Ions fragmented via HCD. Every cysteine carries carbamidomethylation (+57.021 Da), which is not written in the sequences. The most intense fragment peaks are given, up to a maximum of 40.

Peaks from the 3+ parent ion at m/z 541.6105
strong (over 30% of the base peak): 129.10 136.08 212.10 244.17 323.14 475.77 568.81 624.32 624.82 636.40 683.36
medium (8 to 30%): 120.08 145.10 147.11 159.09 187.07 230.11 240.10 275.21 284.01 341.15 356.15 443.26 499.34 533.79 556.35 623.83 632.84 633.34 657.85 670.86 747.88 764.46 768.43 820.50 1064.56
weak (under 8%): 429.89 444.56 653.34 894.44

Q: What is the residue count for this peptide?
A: Its length is 14 residues.

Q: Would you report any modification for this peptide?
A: Modifications to report: none.

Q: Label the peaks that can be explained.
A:
y1-H2O 129.10
y1 147.11
Imm-W 159.09
b2 187.07
a3 230.11
b3-H2O 240.10
y2 244.17
b4-H2O 341.15
y7++ 475.77
y4 499.34
y9++ 568.81
y10-H2O++ 623.83
y10-NH3++ 624.32
y10-NH3++ isotope 624.82
y10++ 632.84
y10++ isotope 633.34
y5 636.40
y11++ 683.36
y6 764.46

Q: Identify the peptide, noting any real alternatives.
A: EGATQADWQHRVPK
Reliability: 0.99
Could also be: none close

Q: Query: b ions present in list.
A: b2.

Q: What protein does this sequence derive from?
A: Alpha-ketoglutarate-dependent dioxygenase alkB homolog 3 (ALKBH3, Q96Q83), residues 248 to 261.